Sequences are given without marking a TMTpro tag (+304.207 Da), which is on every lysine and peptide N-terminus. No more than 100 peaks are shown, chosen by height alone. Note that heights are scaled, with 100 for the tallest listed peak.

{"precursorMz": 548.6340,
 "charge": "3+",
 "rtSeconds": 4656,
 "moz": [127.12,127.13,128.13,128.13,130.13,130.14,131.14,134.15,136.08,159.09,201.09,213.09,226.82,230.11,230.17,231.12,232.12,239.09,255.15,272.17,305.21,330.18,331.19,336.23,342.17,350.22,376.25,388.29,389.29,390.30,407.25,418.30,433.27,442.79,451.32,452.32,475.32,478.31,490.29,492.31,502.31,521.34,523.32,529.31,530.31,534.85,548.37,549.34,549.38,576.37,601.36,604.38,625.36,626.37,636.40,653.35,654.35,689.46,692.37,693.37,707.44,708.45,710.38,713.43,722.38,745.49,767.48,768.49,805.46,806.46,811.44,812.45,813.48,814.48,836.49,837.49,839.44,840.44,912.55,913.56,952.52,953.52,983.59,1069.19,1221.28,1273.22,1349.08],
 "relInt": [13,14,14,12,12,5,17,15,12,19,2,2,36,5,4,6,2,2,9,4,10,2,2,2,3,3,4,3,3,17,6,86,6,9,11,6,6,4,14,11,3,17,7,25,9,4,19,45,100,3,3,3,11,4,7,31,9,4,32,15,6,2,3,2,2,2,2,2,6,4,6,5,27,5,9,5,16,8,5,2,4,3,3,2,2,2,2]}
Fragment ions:
m/z 272.17: y2 +PR
m/z 529.31: y5 +GLS
m/z 692.37: y6 +Y
m/z 805.46: y7 +I
m/z 331.19: y8(3+) +W
m/z 433.27: b1 +Q
m/z 490.29: b2 +G
m/z 653.35: b3 +Y
m/z 839.44: b4 +W
m/z 952.52: b5 +I
m/z 255.15: y2-NH3
m/z 342.17: y3-NH3
m/z 625.36: a3
m/z 811.44: a4
m/z 136.08: Imm-Y
m/z 159.09: Imm-W
m/z 305.21: tag ion
m/z 127.12: tag reporter
m/z 127.13: tag reporter
m/z 128.13: tag reporter
m/z 128.13: tag reporter
m/z 130.13: tag reporter
m/z 130.14: tag reporter
m/z 131.14: tag reporter
m/z 134.15: tag reporter
m/z 530.31: y5 13C
m/z 626.37: a3 13C
m/z 693.37: y6 13C
m/z 806.46: y7 13C
m/z 812.45: a4 13C
m/z 840.44: b4 13C
m/z 953.52: b5 13C
Sequence: QGYWIYGLSPR - near certain
Monoisotopic mass: 1642.8792 Da; Mass error: +0.6 ppm; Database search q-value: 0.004; Source protein: RNA methyltransferase, TrmH family, group (Bd2995, Q6MIZ9); Residues: 213-223

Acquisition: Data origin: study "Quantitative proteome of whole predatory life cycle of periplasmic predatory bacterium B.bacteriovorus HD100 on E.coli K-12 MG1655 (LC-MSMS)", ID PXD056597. Source species: Bdellovibrio bacteriovorus HD100. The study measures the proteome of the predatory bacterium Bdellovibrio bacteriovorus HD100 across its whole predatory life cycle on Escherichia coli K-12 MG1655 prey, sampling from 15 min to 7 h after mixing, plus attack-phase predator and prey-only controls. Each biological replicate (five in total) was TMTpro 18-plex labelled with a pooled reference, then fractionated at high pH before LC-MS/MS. Cell pellets boiled in SDS/DTT, SP3 cleanup, trypsin digestion, TMTpro 18-plex labelling with pooled reference, high-pH reversed-phase prefractionation into 9 pools, nano-LC C18 DDA on Orbitrap with HCD. Experimental condition: strain: HD100 and K-12 MG1655; material: cell pellet; genotype: wild type; medium: Ca/HEPES buffer. Digestion protease: trypsin. The instrument used was Orbitrap Fusion Lumos.